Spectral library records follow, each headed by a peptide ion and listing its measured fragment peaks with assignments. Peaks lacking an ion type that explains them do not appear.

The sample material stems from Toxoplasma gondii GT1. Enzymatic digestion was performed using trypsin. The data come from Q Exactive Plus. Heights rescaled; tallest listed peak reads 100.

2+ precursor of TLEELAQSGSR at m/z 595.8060
[84.045,8] (imm. E-H2O)
[86.097,28] (imm. L/I)
[101.072,8] (imm. Q)
[102.056,18] (imm. E)
[175.120,8] (y1)
[187.144,100] (a2)
[197.128,3] (b2-H2O)
[215.139,42] (b2)
[216.098,31] (internal-QS)
[231.097,5] (internal-EE-CO)
[241.081,5] (internal-EE-H2O)
[243.135,6] (internal-LE)
[259.093,10] (internal-EE)
[319.173,5] (y3)
[326.172,2] (b3-H2O)
[344.182,8] (b3)
[354.166,10] (internal-LEE-H2O)
[372.177,7] (internal-LEE)
[406.206,19] (y4)
[443.214,5] (internal-EELA)
[473.223,6] (b4)
[534.265,17] (y5)
[605.300,47] (y6)
[718.379,36] (y7)
[847.429,32] (y8)
[976.470,48] (y9)
Confidence: 99%